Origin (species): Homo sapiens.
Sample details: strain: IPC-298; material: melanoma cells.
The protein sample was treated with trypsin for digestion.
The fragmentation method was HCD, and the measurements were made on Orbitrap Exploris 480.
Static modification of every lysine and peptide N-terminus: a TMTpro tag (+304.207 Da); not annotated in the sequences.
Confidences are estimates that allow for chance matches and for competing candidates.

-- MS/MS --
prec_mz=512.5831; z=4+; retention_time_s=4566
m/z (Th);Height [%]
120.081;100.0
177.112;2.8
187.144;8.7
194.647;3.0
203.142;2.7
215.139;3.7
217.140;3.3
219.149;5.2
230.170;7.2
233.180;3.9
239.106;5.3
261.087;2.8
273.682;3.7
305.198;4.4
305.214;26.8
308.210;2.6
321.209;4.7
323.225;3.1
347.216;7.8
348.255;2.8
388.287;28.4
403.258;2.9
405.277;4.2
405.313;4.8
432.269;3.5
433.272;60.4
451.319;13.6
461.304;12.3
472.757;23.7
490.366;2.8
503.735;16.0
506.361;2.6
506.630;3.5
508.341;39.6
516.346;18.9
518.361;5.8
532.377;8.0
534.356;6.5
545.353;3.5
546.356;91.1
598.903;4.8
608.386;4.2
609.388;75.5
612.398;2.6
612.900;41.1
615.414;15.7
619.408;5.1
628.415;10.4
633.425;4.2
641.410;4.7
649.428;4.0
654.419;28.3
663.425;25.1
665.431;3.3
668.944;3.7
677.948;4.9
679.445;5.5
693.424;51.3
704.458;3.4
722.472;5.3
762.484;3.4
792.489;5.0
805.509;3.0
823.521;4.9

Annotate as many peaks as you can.
y_1 +K 451.319, y_2 +G 508.341, y_3 +T 609.388, y_3++ 305.198, y_4 +L 722.472, y_5 +T 823.521, y_6++ +K 628.415, y_7++ +V 677.948, b_1 +Q 433.272, b_2 +I 546.356, b_3 +F 693.424, b_4 +V 792.489, b_5++ +K 612.900, b_6++ +T 663.425, y_4-H2O 704.458, y_5-H2O 805.509, y_5-H2O++ 403.258, y_6-H2O++ 619.408, y_7-H2O++ 668.944, b_6-H2O++ 654.419, a_1 405.277, a_2 518.361, a_3 665.431, int TL-CO 187.144, int TL 215.139, int KT-CO 506.361, int KT-H2O 516.346, int VK 532.377, int KT 534.356, int VKT-H2O 615.414, int VKT 633.425, int FVK 679.445, F immonium 120.081, cleaved tag 305.214

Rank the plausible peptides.
QIFVKTLTGK
Match confidence: firm, 99%

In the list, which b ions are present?
b1, b2, b3, b4, b5 and b6.